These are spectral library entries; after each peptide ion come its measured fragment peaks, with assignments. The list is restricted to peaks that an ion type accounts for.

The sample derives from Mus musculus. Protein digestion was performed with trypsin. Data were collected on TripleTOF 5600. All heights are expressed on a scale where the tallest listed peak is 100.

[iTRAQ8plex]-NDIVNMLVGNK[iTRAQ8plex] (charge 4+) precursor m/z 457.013
x: 104.053 | RelativeIntensity: 7 | ion: imm. M
x: 214.119 | RelativeIntensity: 21 | ion: internal VN
x: 305.210 | RelativeIntensity: 11 | ion: whole tag
x: 359.174 | RelativeIntensity: 10 | ion: internal NML
x: 419.256 | RelativeIntensity: 20 | ion: b1
x: 451.313 | RelativeIntensity: 20 | ion: y1
x: 517.261 | RelativeIntensity: 7 | ion: b2-NH3
x: 534.278 | RelativeIntensity: 100 | ion: b2
x: 565.366 | RelativeIntensity: 6 | ion: y2
x: 619.383 | RelativeIntensity: 6 | ion: a3
x: 622.375 | RelativeIntensity: 15 | ion: y3
x: 647.361 | RelativeIntensity: 31 | ion: b3
x: 721.438 | RelativeIntensity: 11 | ion: y4
x: 746.435 | RelativeIntensity: 6 | ion: b4
x: 843.458 | RelativeIntensity: 7 | ion: b5-NH3
x: 860.478 | RelativeIntensity: 19 | ion: b5
Certainty: almost certain

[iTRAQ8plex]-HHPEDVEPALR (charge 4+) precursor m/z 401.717
x: 110.071 | RelativeIntensity: 100 | ion: imm. H
x: 175.119 | RelativeIntensity: 35 | ion: y1
x: 290.169 | RelativeIntensity: 15 | ion: b2++
x: 305.211 | RelativeIntensity: 29 | ion: whole tag
x: 342.131 | RelativeIntensity: 71 | ion: internal PED
x: 359.241 | RelativeIntensity: 47 | ion: y3
x: 414.271 | RelativeIntensity: 32 | ion: a1
x: 442.267 | RelativeIntensity: 74 | ion: b1
x: 456.287 | RelativeIntensity: 81 | ion: y4
x: 479.188 | RelativeIntensity: 13 | ion: internal HPED
x: 551.337 | RelativeIntensity: 17 | ion: a2
x: 579.327 | RelativeIntensity: 40 | ion: b2
x: 920.446 | RelativeIntensity: 47 | ion: b5
Certainty: almost certain